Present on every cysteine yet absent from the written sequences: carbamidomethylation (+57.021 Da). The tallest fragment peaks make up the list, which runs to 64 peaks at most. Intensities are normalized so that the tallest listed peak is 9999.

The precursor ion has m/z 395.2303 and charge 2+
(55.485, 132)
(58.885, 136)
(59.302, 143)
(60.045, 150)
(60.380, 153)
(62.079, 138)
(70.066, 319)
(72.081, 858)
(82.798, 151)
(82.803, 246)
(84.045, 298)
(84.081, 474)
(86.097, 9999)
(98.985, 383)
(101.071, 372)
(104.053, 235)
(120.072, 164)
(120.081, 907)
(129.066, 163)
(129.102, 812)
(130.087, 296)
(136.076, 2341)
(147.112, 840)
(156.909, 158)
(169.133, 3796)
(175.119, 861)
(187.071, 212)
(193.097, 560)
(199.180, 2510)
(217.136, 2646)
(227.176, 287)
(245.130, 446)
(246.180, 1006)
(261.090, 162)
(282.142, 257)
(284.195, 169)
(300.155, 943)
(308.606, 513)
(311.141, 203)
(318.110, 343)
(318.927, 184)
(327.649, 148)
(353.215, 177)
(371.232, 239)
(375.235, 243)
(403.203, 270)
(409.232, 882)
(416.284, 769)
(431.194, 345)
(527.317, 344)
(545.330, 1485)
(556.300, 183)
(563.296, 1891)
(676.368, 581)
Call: LMEGLVK (0.99)
PTMs: none | Intensity explained: 55% | Bond coverage: 6 of 6 | Protein: Phosphatase (BATR1942_02790, A0ABN3Z8K2) | Location: 118-124 | Organism: Bacillus atrophaeus | Residues the ladder does not order: none
Assigned peaks:
(55.485, 132) "unassigned"
(58.885, 136) "unassigned"
(59.302, 143) "unassigned"
(60.045, 150) "unassigned"
(60.380, 153) "unassigned"
(62.079, 138) "unassigned"
(70.066, 319) "unassigned"
(72.081, 858) "Imm-V"
(82.798, 151) "unassigned"
(82.803, 246) "unassigned"
(84.045, 298) "Imm-E-H2O"
(84.081, 474) "Imm-K-NH3"
(86.097, 9999) "Imm-L/I"
(98.985, 383) "unassigned"
(101.071, 372) "unassigned"
(104.053, 235) "Imm-M"
(120.072, 164) "unassigned"
(120.081, 907) "unassigned"
(129.066, 163) "unassigned"
(129.102, 812) "y1-H2O"
(130.087, 296) "y1-NH3"
(136.076, 2341) "unassigned"
(147.112, 840) "y1"
(156.909, 158) "unassigned"
(169.133, 3796) "unassigned"
(175.119, 861) "unassigned"
(187.071, 212) "internal EG"
(193.097, 560) "unassigned"
(199.180, 2510) "unassigned"
(217.136, 2646) "a2"
(227.176, 287) "unassigned"
(245.130, 446) "b2"
(246.180, 1006) "y2"
(261.090, 162) "internal ME"
(282.142, 257) "internal EGL-H2O"
(284.195, 169) "unassigned"
(300.155, 943) "internal EGL"
(308.606, 513) "unassigned"
(311.141, 203) "unassigned"
(318.110, 343) "internal MEG"
(318.927, 184) "unassigned"
(327.649, 148) "unassigned"
(353.215, 177) "unassigned"
(371.232, 239) "unassigned"
(375.235, 243) "unassigned"
(403.203, 270) "unassigned"
(409.232, 882) "unassigned"
(416.284, 769) "y4"
(431.194, 345) "b4"
(527.317, 344) "y5-H2O"
(545.330, 1485) "y5"
(556.300, 183) "unassigned"
(563.296, 1891) "unassigned"
(676.368, 581) "y6"

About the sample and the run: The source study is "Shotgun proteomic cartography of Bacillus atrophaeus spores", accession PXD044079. Species: Bacillus atrophaeus ATCC 9372. The proteins underwent trypsin digestion. MS used: Q Exactive HF.